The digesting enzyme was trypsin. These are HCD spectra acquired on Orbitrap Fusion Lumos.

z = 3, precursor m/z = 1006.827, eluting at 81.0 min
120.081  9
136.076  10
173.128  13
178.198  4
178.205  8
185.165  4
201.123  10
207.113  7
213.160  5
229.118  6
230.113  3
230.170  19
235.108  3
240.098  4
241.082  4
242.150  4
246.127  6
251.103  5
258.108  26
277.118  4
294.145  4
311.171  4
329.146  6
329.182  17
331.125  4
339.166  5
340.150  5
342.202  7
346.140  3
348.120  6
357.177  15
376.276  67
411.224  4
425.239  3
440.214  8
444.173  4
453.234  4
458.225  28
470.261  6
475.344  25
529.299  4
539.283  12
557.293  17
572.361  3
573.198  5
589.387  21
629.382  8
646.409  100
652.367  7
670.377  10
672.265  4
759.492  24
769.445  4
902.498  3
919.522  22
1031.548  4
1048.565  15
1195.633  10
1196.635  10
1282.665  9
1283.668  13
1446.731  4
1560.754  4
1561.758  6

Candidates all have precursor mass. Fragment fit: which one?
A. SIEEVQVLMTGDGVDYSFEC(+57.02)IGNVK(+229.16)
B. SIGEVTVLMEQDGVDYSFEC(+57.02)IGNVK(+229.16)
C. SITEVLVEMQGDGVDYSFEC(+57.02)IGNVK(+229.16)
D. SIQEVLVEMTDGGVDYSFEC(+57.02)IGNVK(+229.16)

D; SIQEVLVEMTDGGVDYSFEC(+57.02)IGNVK(+229.16). Compare the matched b and y ions: 11 for A, 11 for B, 11 for C and 16 for D.

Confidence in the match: very strong
Fragment annotation:
120.081	imm F
136.076	imm Y
173.128	a2
185.165	internal-VL-CO
201.123	b2
207.113	internal-SF-CO
213.160	internal-VL
229.118	internal-EV
230.113	internal-QE-CO
230.170	cleaved tag
235.108	internal-SF
240.098	internal-QE-H2O
242.150	internal-IQ
251.103	internal-YS
258.108	internal-QE
277.118	internal-FE
311.171	b3-H2O
329.146	internal-DGGV
329.182	b3
331.125	internal-TDGG
339.166	internal-QEV-H2O
342.202	internal-EVL
348.120	internal-MTD
357.177	internal-QEV
376.276	y1
440.214	b4-H2O
458.225	b4
470.261	internal-IQEV
475.344	y2
529.299	a5
539.283	b5-H2O
557.293	b5
572.361	y3-NH3
589.387	y3
629.382	y4-NH3
646.409	y4
652.367	b6-H2O
670.377	b6
759.492	y5
769.445	b7
902.498	y6-NH3
919.522	y6
1031.548	y7-NH3
1048.565	y7
1195.633	y8
1196.635	y8 13C
1282.665	y9
1283.668	y9 13C
1560.754	y11
1561.758	y11 13C